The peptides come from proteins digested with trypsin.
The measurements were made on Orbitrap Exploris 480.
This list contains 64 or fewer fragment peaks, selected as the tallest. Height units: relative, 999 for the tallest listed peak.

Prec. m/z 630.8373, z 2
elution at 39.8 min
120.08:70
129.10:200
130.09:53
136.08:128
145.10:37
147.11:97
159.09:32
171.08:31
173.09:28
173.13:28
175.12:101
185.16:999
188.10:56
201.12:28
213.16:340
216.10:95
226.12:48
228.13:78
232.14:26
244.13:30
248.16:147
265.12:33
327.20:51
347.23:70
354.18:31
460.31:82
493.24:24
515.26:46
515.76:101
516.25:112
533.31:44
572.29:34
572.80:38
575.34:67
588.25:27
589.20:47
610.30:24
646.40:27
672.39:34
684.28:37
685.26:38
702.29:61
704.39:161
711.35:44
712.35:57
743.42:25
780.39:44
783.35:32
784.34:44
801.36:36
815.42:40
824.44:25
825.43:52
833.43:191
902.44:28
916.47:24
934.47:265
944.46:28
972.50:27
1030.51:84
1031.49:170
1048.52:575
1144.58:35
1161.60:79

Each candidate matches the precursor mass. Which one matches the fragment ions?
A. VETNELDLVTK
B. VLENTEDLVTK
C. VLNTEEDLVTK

C - VLNTEEDLVTK.

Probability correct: 0.99
Fragment ions: 129.10 y1-H2O; 130.09 y1-NH3; 147.11 y1; 173.13 int(VT-CO); 185.16 a2; 188.10 int(NT-CO); 201.12 int(VT); 213.16 b2; 216.10 int(NT); 228.13 int(LN); 248.16 y2; 327.20 b3; 347.23 y3; 460.31 y4; 515.76 y9-H2O++; 516.25 y9-H2O++ iso1; 572.29 y10-H2O++; 572.80 y10-NH3++; 575.34 y5; 704.39 y6; 783.35 b7-H2O; 784.34 b7-NH3; 801.36 b7; 815.42 y7-H2O; 833.43 y7; 916.47 y8-H2O; 934.47 y8; 1030.51 y9-H2O; 1031.49 y9-NH3; 1048.52 y9; 1144.58 y10-NH3; 1161.60 y10